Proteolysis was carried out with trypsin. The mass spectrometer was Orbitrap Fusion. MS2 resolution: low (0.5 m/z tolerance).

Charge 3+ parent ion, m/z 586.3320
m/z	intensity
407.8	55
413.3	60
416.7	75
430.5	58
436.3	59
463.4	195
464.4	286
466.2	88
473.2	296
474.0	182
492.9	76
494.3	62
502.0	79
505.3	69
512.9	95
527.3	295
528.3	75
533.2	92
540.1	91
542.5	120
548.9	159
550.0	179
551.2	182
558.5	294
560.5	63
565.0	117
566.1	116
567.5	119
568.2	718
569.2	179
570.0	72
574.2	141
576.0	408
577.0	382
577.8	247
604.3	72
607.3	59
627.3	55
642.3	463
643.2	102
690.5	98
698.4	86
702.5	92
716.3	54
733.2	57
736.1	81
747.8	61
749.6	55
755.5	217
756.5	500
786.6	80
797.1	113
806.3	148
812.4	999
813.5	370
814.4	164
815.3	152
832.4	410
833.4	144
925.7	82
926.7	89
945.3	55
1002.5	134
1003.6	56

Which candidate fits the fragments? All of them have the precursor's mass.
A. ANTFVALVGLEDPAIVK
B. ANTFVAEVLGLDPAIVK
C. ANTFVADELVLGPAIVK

ANTFVAEVLGLDPAIVK, candidate B. The matched b and y ions number 8 for A, 17 for B and 7 for C.

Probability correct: 99%
What each peak is: 413.3 -> y4-NH3+, 416.7 -> b8++, 463.4 -> y9++, 464.4 -> b9-H2O++, 473.2 -> b9++, 502.0 -> b10++, 505.3 -> a5+, 512.9 -> y10++, 527.3 -> y5+, 528.3 -> y5+ isotope, 533.2 -> b5+, 558.5 -> b11++, 604.3 -> b6+, 642.3 -> y6+, 643.2 -> y6+ isotope, 716.3 -> b7-NH3+, 733.2 -> b7+, 736.1 -> y14++, 755.5 -> y7+, 756.5 -> b15++, 786.6 -> y15++, 797.1 -> b16-H2O++, 806.3 -> b16++, 812.4 -> y8+, 813.5 -> y8+ isotope, 832.4 -> b8+, 833.4 -> b8+ isotope, 925.7 -> y9+, 1002.5 -> b10+, 1003.6 -> b10+ isotope